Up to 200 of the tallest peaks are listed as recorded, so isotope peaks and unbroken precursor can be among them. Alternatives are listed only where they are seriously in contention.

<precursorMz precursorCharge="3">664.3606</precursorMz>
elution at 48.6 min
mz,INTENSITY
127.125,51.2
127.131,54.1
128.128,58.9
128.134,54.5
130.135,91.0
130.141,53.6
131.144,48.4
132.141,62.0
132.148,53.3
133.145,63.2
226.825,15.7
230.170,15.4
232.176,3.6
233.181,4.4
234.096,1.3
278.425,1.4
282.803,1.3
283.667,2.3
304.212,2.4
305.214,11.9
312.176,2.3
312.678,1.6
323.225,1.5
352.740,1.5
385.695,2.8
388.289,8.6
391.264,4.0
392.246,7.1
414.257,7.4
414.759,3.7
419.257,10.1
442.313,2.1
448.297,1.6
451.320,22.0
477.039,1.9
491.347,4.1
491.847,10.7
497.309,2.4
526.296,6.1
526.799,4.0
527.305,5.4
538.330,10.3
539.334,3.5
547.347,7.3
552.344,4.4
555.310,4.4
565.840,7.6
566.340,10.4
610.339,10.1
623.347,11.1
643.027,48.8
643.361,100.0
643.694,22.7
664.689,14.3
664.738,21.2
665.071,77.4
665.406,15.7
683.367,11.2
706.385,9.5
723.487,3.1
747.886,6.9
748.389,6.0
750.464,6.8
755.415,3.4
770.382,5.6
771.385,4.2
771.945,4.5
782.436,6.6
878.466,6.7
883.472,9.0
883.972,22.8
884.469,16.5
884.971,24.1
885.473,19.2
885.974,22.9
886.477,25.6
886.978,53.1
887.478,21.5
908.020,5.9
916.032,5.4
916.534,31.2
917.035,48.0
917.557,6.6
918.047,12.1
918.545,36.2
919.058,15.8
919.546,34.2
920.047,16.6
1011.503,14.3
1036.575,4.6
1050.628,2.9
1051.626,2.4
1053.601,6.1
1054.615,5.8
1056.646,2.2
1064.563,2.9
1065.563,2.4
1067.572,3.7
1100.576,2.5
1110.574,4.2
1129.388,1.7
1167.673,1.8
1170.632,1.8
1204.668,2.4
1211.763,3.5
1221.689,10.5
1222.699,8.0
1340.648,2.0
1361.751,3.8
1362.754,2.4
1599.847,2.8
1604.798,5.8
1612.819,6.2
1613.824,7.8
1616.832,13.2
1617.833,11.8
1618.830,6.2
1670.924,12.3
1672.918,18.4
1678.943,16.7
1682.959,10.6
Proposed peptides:
1) (tmtpro)-NFGM(ox)PAPEGYRK(tmtpro) [probable, 90%]
PTMs: a TMTpro tag on the N-terminus, oxidation on M4 and a TMTpro tag on K12
Mass error: +0.4 ppm
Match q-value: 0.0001
Order not shown by the fragments: F2-G3, P5-A6, P7-E8, G9-Y10
What each peak is:
ion	m/z
reporter	127.13
reporter	127.13
reporter	128.13
reporter	128.13
reporter	130.14
reporter	130.14
reporter	131.14
reporter	132.14
reporter	132.15
reporter	133.15
y2^2+	304.21
tag ion	305.21
a1	391.26
y4^2+	414.26
y4^2+ isotope	414.76
b1	419.26
y1	451.32
a2	538.33
a2 isotope	539.33
b3	623.35
p-CH4SO^3+	643.03
p-CH4SO^3+ isotope	643.36
p-CH4SO^3+ 2nd isotope	643.69
b4-CH4SO	706.39
b4	770.38
b4 isotope	771.39
y6-NH3	1036.58
y6	1053.60
y8-NH3	1204.67
y8	1221.69
y8 isotope	1222.70
y10-CH4SO	1361.75
y10-CH4SO isotope	1362.75

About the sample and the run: Digestion: trypsin. The mass spectrometer was Orbitrap Fusion Lumos.